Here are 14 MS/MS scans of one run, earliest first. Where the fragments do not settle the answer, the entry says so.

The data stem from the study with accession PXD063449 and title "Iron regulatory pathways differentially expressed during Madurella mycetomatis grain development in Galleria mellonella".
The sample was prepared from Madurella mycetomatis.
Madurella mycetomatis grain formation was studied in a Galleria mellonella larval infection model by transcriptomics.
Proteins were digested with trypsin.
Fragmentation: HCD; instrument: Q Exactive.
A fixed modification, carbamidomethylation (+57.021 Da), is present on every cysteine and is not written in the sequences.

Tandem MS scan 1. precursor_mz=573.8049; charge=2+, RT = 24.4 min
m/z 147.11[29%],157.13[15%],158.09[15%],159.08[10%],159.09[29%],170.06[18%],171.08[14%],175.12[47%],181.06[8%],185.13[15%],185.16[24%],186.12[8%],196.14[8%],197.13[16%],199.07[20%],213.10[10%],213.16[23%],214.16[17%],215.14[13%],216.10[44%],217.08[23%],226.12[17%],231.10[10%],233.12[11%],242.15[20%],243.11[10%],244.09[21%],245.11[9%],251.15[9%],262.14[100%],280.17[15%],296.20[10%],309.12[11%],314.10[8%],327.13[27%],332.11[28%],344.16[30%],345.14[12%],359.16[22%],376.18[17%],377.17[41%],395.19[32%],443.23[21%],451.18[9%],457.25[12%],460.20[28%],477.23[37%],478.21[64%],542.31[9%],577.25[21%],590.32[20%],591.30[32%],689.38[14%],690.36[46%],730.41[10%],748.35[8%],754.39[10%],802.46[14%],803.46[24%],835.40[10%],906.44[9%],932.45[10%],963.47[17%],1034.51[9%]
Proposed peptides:
* TNQIVITN(deam)DK, probability 55%
* TN(deam)QIVITNDK, probability 35%
Too few site-determining ions to place the modification firmly.
Matched peaks (best match):
262.14 y2
478.21 y4
690.36 y6
216.10 b2
377.17 y3
591.30 y5
344.16 b3
147.11 y1
460.20 y4-H2O
332.11 int. TN(deam)D
327.13 b3-NH3
185.16 int. IV-CO
803.46 y7
213.16 int. IV
217.08 int. TN(deam)
359.16 y3-H2O
199.07 b2-NH3
242.15 int. QI
214.16 int. QI-CO
197.13 int. IT-H2O
215.14 int. IT
457.25 b4
243.11 int. NQ
245.11 y2-NH3
314.10 int. TN(deam)D-H2O

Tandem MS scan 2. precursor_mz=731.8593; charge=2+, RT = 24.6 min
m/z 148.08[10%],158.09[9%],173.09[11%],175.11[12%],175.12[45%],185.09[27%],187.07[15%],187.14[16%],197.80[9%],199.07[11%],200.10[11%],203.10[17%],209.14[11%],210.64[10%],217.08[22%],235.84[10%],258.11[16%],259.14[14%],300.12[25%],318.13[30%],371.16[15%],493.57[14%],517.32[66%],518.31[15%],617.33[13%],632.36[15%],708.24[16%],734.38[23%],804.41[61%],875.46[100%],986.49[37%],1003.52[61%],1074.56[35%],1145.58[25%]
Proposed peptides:
* TTDAAQAATDLQTR, probability 99%
Molecular formula: C58H99N19O25; Mass error: -1.3 ppm; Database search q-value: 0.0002; Peptide ends: one end was not made by the enzyme
Matched peaks:
875.46 y8
517.32 y4
1003.52 y9
804.41 y7
175.12 y1
986.49 y9-NH3
1074.56 y10
318.13 b3
185.09 b2-H2O
300.12 b3-H2O
1145.58 y11
217.08 int. TD
203.10 b2
258.11 int. DAA
187.07 int. DA
371.16 b4-H2O
259.14 y2-NH3
175.11 a2
199.07 int. TD-H2O
173.09 int. AT
200.10 int. AQ
158.09 y1-NH3

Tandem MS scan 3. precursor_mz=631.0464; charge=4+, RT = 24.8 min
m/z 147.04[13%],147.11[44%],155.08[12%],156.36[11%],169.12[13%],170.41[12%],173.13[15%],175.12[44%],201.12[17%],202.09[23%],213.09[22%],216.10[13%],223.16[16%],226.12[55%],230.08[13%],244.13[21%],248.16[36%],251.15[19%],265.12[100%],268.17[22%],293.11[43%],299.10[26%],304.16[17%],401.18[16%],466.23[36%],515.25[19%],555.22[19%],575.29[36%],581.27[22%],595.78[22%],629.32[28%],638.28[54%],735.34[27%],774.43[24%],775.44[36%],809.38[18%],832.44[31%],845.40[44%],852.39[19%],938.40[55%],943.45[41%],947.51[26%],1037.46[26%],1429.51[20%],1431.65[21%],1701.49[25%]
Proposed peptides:
* YETDKPGLTNDHLVYHGDSMTK, probability 90%
Molecular formula: C109H165N29O38S; Mass error: -1.0 ppm; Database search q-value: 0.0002; Peptide ends: one end was not made by the enzyme
Matched peaks:
265.12 a2
938.40 y8
638.28 y6
147.11 y1
293.11 b2
466.23 y4
248.16 y2
1037.46 y9
581.27 y5
268.17 int. PGL
809.38 y14^2

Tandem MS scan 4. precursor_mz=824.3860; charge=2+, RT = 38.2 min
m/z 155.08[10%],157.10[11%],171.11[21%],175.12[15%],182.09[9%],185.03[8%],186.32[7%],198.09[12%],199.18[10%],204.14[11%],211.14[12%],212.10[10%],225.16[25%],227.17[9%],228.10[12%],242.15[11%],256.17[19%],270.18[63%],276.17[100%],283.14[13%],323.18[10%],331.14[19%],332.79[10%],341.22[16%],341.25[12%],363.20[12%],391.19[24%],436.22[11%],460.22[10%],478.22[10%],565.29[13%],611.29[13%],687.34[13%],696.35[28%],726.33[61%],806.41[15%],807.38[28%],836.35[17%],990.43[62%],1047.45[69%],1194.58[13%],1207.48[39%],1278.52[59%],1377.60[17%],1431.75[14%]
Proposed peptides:
* IGVVACGPGGLCDDTR with an M+1 precursor, probability 99%
Molecular formula: C66H111N21O24S2; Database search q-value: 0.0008
Matched peaks:
276.17 y2
1047.45 y10
270.18 b3
990.43 y9
1278.52 y12
1207.48 y11
391.19 y3
171.11 b2
256.17 int. GVV
331.14 int. VAC
1377.60 y13
175.12 y1
157.10 int. GV
212.10 int. GPG
155.08 int. GP

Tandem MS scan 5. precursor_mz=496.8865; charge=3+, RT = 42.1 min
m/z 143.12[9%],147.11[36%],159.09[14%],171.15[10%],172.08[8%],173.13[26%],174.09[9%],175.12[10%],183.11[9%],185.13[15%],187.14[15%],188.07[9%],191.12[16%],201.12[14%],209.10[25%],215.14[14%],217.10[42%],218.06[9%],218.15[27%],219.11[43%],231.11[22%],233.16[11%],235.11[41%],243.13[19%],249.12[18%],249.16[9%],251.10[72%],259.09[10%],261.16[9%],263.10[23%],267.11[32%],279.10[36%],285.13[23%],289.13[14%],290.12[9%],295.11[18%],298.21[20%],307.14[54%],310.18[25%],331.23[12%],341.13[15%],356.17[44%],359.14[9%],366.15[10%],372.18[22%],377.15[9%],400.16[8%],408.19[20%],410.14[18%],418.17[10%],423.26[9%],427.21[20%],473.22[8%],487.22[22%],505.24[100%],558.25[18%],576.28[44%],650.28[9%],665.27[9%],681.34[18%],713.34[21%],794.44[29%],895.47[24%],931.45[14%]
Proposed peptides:
* FDYMAFHAPTCK with an M+1 precursor, probability 99%
Molecular formula: C68H94N16O18S2; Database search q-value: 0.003
Matched peaks:
505.24 y4
307.14 y2
356.17 int. AFH
576.28 y5
235.11 a2
147.11 y1
263.10 b2
713.34 y6
408.19 y3
427.21 int. AFHA
410.14 int. DYM
341.13 int. PTC-H2O
931.45 y8
289.13 y2-H2O
290.12 y2-NH3
359.14 int. PTC

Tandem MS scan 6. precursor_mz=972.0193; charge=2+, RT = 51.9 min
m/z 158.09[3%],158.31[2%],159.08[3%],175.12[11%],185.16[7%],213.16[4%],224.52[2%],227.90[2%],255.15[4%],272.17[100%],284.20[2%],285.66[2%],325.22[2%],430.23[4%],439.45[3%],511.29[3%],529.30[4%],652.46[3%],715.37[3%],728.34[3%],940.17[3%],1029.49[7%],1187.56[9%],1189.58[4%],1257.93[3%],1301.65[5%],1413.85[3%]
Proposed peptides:
* IVASTGLISAGGEAGASLDPR with an M+1 precursor, probability 90%
Molecular formula: C82H140N24O30; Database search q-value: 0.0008
Matched peaks:
272.17 y2
175.12 y1
1187.56 y13
1029.49 y11
185.16 a2
213.16 b2
255.15 y2-NH3
529.30 b6
511.29 b6-H2O
715.37 y7
158.09 y1-NH3
159.08 int. AS
284.20 b3

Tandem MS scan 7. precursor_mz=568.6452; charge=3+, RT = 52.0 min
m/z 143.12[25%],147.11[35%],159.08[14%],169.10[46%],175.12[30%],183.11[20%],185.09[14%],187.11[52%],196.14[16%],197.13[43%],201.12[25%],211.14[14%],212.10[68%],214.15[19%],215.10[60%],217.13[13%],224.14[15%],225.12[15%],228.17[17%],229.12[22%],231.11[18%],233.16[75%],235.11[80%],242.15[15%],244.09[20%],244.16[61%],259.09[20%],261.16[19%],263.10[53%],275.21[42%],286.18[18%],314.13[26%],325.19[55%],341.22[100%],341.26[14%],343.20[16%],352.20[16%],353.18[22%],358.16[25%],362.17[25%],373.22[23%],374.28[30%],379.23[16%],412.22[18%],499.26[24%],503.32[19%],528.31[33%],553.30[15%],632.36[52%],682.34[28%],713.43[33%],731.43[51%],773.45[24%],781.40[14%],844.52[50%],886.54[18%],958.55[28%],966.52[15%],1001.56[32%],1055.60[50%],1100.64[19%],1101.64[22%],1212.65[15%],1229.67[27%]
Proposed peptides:
* VDFLSSPNLVEEVKK, probability 99%
Molecular formula: C77H126N18O25; Mass error: -0.2 ppm; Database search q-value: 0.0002; Peptide ends: one end was not made by the enzyme
Matched peaks:
215.10 b2
325.19 int. PNL
632.36 y5
187.11 a2
731.43 y6
1055.60 y9
844.52 y7
275.21 y2
147.11 y1
713.43 y6-H2O
528.31 y9^2
374.28 y3
958.55 y8
682.34 int. PNLVEE
1229.67 y11
362.17 b3
358.16 int. VEE
503.32 y4
412.22 int. SPNL
553.30 int. PNLVE
1212.65 y11-NH3

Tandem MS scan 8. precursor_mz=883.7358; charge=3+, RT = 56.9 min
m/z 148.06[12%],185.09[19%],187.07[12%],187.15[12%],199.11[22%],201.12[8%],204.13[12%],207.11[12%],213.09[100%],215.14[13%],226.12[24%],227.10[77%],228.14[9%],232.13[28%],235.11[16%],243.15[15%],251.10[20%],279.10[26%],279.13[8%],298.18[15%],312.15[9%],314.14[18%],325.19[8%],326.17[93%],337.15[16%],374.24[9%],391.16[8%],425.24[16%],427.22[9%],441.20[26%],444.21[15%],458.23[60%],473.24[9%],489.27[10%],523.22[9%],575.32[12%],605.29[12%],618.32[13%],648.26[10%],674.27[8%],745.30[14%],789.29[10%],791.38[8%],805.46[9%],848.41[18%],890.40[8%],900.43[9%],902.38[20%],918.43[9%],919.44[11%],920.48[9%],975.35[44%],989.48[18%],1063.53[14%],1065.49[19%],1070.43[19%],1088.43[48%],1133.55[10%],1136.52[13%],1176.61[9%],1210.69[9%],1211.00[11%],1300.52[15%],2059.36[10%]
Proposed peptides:
* GEKEADDDDIPDLVAGENFENKVE with an M+1 precursor, probability 90%
Molecular formula: C111H170N28O47; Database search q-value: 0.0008
Matched peaks:
1088.43 b10
975.35 b9
1065.49 y9
1070.43 b10-H2O
1300.52 b12
444.21 b4
745.30 b7
1136.52 y10
618.32 y5
148.06 y1
187.07 b2
489.27 y4

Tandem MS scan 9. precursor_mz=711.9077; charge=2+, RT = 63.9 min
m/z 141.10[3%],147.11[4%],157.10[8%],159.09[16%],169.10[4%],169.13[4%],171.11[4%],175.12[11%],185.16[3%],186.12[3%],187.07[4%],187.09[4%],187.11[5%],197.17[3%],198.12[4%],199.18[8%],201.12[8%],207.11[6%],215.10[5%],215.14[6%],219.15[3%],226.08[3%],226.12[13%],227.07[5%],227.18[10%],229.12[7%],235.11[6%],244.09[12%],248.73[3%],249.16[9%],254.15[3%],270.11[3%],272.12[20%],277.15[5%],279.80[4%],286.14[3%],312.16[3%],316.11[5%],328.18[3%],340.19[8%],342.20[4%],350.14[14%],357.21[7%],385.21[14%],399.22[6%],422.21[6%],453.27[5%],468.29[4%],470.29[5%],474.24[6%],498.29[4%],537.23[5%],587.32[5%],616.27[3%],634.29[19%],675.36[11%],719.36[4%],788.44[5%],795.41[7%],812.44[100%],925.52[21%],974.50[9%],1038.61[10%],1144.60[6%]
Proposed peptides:
* GVDLLLPQIGGNAR, probability 99%
Molecular formula: C62H107N19O19; Mass error: +1.3 ppm; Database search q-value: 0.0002; Peptide ends: one end was not made by the enzyme
Matched peaks:
812.44 y8
925.52 y9
272.12 b3
385.21 b4
175.12 y1
1038.61 y10
157.10 b2
795.41 y8-NH3
357.21 a4
474.24 y5
470.29 a5
587.32 y6
342.20 int. DLL
498.29 b5
328.18 int. VDL

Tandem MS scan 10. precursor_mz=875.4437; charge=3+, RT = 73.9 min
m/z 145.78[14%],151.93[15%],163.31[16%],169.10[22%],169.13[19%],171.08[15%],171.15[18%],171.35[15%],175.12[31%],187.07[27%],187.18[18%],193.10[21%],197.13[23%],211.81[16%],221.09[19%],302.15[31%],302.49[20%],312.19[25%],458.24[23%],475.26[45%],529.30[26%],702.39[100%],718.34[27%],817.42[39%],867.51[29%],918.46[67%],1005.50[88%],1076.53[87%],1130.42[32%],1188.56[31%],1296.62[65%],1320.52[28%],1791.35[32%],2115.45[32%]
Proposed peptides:
* ADITGPVVEINFAGYASTDQVGSGVR with an M+1 precursor, probability 90%
Molecular formula: C114H179N31O40; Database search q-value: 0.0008
Matched peaks:
702.39 y7
1005.50 y10
1076.53 y11
918.46 y9
1296.62 y13
475.26 y5
817.42 y8
175.12 y1
187.07 b2
458.24 y5-NH3
197.13 int. PV
193.10 int. GY-CO
221.09 int. GY
169.13 int. PV-CO

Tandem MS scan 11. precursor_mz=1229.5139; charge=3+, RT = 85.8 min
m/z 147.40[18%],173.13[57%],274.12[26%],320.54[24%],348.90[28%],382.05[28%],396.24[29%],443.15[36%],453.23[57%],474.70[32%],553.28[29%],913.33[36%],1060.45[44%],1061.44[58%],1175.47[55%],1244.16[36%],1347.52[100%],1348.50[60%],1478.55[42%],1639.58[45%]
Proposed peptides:
* TVGSNNDQGDDDGNKLGFVLCMGDDFTDEDMFR with an M+2 precursor, probability 55%
* something else, probability 45%
Matched peaks:
1347.52 y11
453.23 y3
173.13 a2
1175.47 y9
1060.45 y8
1478.55 y12
274.12 int. LC

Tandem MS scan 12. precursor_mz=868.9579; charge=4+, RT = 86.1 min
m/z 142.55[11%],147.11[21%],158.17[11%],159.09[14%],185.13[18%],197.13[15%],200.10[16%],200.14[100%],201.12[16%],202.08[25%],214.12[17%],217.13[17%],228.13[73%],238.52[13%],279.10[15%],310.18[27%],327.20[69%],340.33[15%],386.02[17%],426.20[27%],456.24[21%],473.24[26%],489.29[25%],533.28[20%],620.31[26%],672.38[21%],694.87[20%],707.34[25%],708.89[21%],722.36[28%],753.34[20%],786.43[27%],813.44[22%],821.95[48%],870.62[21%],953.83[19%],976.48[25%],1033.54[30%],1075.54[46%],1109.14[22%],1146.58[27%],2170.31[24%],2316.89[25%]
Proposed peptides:
* NIVIEKPGHGALNVEALAQDGSIAVENLFYYK, probability 90%
Molecular formula: C158H246N40O48; Mass error: -0.4 ppm; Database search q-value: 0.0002; Peptide ends: one end was not made by the enzyme
Matched peaks:
200.14 a2
228.13 b2
327.20 b3
821.95 b16^2
1075.54 y8
786.43 b15^2
1146.58 y9
310.18 y2
620.31 y4
473.24 y3
976.48 y7
813.44 b16-NH3^2
147.11 y1
672.38 b13^2
185.13 int. AL
214.12 int. NV
200.10 int. AQ
201.12 int. SI

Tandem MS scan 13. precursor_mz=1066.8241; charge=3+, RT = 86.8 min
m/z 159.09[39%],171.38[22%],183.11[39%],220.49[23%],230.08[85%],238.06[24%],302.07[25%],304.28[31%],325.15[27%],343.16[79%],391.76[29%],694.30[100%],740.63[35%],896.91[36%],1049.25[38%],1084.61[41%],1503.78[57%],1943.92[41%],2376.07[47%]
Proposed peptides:
* DNLSN(deam)VVVWNPWADKAASMADFAPDDGYK with an M+1 precursor, probability 35%
* DNLSNVVVWN(deam)PWADKAASMADFAPDDGYK with an M+1 precursor, probability 25%
* something else, probability 40%
Matched peaks (best match):
694.30 y6
230.08 b2
343.16 b3
159.09 W immonium
325.15 b3-H2O

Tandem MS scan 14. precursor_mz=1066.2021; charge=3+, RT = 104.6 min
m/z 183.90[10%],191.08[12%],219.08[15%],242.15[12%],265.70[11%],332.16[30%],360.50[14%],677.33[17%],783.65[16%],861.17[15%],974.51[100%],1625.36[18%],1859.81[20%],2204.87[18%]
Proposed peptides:
* SMLIYPLFISDQDDEEVLIPSLPNQYR with an M+1 precursor, probability 60%
* something else, probability 40%
Matched peaks:
974.51 y8
332.16 b3
677.33 y5
219.08 b2
191.08 a2